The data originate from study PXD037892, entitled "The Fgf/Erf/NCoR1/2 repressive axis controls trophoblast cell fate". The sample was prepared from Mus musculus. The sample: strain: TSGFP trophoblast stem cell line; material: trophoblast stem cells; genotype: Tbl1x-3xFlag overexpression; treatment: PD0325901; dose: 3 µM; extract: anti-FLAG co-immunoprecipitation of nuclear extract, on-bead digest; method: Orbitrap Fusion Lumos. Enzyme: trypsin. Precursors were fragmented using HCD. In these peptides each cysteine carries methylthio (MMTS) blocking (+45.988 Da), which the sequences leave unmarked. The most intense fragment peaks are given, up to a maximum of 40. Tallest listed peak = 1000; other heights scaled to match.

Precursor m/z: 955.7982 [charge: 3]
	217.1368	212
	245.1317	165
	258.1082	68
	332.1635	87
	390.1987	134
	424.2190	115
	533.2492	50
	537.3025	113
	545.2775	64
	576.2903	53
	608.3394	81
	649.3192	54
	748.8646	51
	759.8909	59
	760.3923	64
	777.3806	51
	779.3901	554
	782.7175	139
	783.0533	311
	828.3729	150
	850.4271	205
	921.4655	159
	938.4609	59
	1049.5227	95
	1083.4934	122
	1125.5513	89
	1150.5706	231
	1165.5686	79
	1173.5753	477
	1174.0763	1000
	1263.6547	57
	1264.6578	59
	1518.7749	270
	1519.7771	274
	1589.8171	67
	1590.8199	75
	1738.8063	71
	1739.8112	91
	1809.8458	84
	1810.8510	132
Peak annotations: 217.14: a2+, 245.13: b2+, 332.16: b3+, 390.20: y6++, 424.22: internal PPTQ, 537.30: internal PPTQI, 545.28: y4+, 608.34: internal PPTQIA, 759.89: y14++, 760.39: y14++ iso1, 779.39: y6+, 850.43: y7+, 921.47: y8+, 1049.52: y9+, 1150.57: y10+, 1173.58: y22++, 1174.08: y22++ iso1, 1263.65: y11+, 1264.66: y11+ iso1, 1518.77: y14+, 1519.78: y14+ iso1, 1589.82: y15+, 1590.82: y15+ iso1, 1738.81: y16+, 1739.81: y16+ iso1, 1809.85: y17+, 1810.85: y17+ iso1
Best candidate: MLSSTPPTQIACAPSAITQAAPHQQNR
P(correct): 0.99
Competing matches: none found
Mods: only the fixed ones | Elemental formula: C119H197N37O39S3 | Precursor error: -0.1 ppm | Intensity explained: 80% | Cleavages seen: 14 of 26 | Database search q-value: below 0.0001 | Taxon: Mus musculus | Measured neutral mass: 2864.373 Da | Residues the ladder does not order: M1-L2, S4-T5, P6-I10, P14-A16, P22-H23, Q24-R27